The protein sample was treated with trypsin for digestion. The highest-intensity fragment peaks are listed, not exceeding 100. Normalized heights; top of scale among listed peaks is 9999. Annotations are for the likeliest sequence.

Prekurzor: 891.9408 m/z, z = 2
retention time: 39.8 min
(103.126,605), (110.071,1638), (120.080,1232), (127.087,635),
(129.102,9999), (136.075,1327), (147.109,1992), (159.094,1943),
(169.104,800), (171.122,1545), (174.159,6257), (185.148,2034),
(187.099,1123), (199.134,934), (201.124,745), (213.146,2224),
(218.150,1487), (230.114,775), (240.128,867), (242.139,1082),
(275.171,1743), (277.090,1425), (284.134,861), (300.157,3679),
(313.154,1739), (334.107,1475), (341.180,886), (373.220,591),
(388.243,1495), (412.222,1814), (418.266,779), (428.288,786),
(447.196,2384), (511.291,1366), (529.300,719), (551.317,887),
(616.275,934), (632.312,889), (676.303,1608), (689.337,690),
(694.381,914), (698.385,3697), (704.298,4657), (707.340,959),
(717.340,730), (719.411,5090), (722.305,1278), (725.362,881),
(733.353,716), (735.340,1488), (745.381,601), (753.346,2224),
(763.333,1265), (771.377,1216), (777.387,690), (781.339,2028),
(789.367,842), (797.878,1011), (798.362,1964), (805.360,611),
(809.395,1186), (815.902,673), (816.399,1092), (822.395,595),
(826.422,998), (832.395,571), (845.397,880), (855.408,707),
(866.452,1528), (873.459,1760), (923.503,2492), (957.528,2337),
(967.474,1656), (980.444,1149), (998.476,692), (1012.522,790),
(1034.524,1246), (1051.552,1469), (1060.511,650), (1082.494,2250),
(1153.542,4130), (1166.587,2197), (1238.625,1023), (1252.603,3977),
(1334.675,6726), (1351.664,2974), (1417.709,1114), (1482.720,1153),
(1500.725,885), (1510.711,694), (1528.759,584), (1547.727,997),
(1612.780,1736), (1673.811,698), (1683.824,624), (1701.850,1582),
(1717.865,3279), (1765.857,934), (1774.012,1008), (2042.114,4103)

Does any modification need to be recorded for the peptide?
No, none to report.

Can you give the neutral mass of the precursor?
Computed: 1781.867 Da. Method: (m/z − 1.00728) × 2.

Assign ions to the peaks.
y2	218.150
y4	418.266
y6	694.381
y7	809.395
y9	967.474
y10	1082.494
y11	1153.542
y12	1252.603
y13	1351.664
y15++	777.387
b3	230.114
b9	816.399
y1-H2O	129.102
y2-NH3	201.124
y5-H2O	529.300
b4-H2O	313.154
b16-H2O	1547.727
immonium F	120.080

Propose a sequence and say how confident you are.
ATGTTVVADTGDFESIAK
Conf.: almost certain

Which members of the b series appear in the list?
b3 and b9.

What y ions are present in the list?
y2, y4, y6, y7, y9, y10, y11, y12, y13 and y15.

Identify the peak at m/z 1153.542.
The peak at m/z 1153.542 is the ion y11, which here means the last 11 residues (ADTGDFESIAK), charge 1+.

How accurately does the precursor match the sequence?
A theoretical m/z of 891.9414 puts the error at -0.7 ppm.